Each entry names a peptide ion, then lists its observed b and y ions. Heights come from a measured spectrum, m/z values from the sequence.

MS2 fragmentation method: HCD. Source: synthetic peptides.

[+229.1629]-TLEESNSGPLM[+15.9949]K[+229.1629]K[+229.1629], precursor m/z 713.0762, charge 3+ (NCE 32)
331.2179 100 b1
367.2704 36 y2(2+)
376.2757 87 y1
440.7881 25 y3(2+)
444.3019 67 b2
545.8566 67 y5(2+)
573.3445 87 b3
574.3673 61 y6(2+)
617.8833 38 y7(2+)
674.9048 16 y8(2+)
702.3871 82 b4
718.4208 52 y9(2+)
733.5336 34 y2
782.9421 41 y10(2+)
789.4192 33 b5
847.4634 33 y11(2+)
881.4765 20 b12(2+)
903.4621 38 b6
904.0054 41 y12(2+)
993.6531 5 y4
1047.5156 57 b8
1090.7058 7 y5
1147.7273 5 y6
1257.6525 11 b10

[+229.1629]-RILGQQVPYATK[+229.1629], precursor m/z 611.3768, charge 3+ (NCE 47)
193.6393 21 b1(2+)
250.1813 4 b2(2+)
306.7234 6 b3(2+)
335.2341 24 b4(2+)
376.2757 100 y1
386.2713 40 b1
399.2634 84 b5(2+)
404.7419 2 y5(2+)
454.2762 2 y6(2+)
463.2927 83 b6(2+)
477.3234 79 y2
512.8269 7 b7(2+)
548.3605 81 y3
561.3533 2 b8(2+)
612.4395 4 b3
667.3875 1 y10(2+)
669.4609 25 b4
711.4238 39 y4
797.5195 49 b5
808.4766 39 y5
907.5450 3 y6
925.5781 22 b6
1024.6465 2 b7

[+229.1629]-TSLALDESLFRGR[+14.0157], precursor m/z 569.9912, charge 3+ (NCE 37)
189.1346 9 y1
201.6322 1 y3(2+)
246.1561 8 y2
275.1664 3 y4(2+)
331.2179 7 b1
331.7085 4 y5(2+)
375.2245 42 y6(2+)
402.2572 2 y3
418.2499 11 b2
439.7458 100 y7(2+)
497.2592 4 y8(2+)
531.3340 24 b3
549.3256 4 y4
553.8013 4 y9(2+)
589.3198 6 y10(2+)
602.3711 47 b4
645.8619 4 y11(2+)
662.4097 1 y5
689.3779 12 y12(2+)
715.4551 10 b5
731.9088 3 b11(2+)
749.4417 3 y6
760.4196 3 b12(2+)
830.4821 33 b6
878.4843 3 y7
959.5247 6 b7
993.5112 2 y8
1046.5568 2 b8

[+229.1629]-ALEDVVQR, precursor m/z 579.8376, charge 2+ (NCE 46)
175.1190 40 y1
301.2073 21 b1
303.1775 6 y2
402.2459 4 y3
414.2914 12 b2
501.3144 30 y4
543.3340 13 b3
616.3413 7 y5
658.3609 100 b4
745.3839 2 y6
757.4293 14 b5
856.4977 2 b6
858.4680 3 y7

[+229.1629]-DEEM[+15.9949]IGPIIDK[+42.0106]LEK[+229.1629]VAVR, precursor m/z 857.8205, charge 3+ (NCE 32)
175.1190 29 y1
274.1874 4 y2
401.2790 19 y5(2+)
444.2929 5 y4
465.8003 3 y6(2+)
474.2397 11 b2
522.3423 5 y7(2+)
603.2823 15 b3
607.3951 100 y8(2+)
664.9086 8 y9(2+)
721.4506 9 y10(2+)
750.3177 13 b4
801.5508 4 y5
826.5190 21 y12(2+)
855.0298 32 y13(2+)
863.4018 16 b5
911.5718 12 y14(2+)
920.4233 19 b6
930.5934 10 y6
985.0895 5 y15(2+)
1043.6775 5 y7
1049.6108 6 y16(2+)
1064.5842 5 b14(2+)
1114.1321 6 y17(2+)
1130.5601 4 b8
1149.6370 7 b16(2+)
1199.1711 9 b17(2+)
1213.7830 5 y8
1328.8099 6 y9
1358.6711 10 b10
1441.8939 5 y10